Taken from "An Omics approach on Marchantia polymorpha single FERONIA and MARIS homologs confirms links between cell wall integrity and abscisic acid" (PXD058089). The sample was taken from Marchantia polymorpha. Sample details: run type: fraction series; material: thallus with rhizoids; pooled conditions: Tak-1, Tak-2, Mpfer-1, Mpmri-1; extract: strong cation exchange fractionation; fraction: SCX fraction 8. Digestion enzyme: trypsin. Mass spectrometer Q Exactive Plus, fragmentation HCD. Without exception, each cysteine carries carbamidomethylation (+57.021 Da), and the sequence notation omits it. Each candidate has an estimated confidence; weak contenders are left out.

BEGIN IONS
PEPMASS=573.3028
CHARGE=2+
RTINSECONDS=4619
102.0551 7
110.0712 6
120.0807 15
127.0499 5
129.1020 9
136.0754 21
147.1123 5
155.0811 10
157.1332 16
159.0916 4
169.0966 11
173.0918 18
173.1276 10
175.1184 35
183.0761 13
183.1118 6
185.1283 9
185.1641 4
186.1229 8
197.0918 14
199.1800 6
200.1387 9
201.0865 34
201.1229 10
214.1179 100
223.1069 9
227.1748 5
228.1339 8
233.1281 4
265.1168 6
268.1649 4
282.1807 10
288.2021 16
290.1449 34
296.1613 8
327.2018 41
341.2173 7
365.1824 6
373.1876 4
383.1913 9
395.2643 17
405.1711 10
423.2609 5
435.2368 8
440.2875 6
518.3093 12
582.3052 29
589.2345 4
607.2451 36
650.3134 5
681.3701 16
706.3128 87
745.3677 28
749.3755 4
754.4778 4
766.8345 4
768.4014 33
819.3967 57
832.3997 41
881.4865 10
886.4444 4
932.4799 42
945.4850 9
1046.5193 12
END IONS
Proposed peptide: VNLLVW(ox)DDR
Match confidence: 0.75
Alternatives: VNILVW(ox)DDR (confidence 0.10)
Observed mass: 1144.591 Da
Annotated peaks, taking the likeliest candidate: imm(W) (159.0916), y1 (175.1184), a2 (186.1229), b2-NH3 (197.0918), int(LL-CO) (199.1800), int(NL-CO) (200.1387), b2 (214.1179), int(LL) (227.1748), int(NL) (228.1339), y2 (290.1449), b3 (327.2018), int(NLL) (341.2173), y3 (405.1711), b4-NH3 (423.2609), b4 (440.2875), y4-H2O (589.2345), y4 (607.2451), y5 (706.3128), y6 (819.3967), y7 (932.4799), y8 (1046.5193)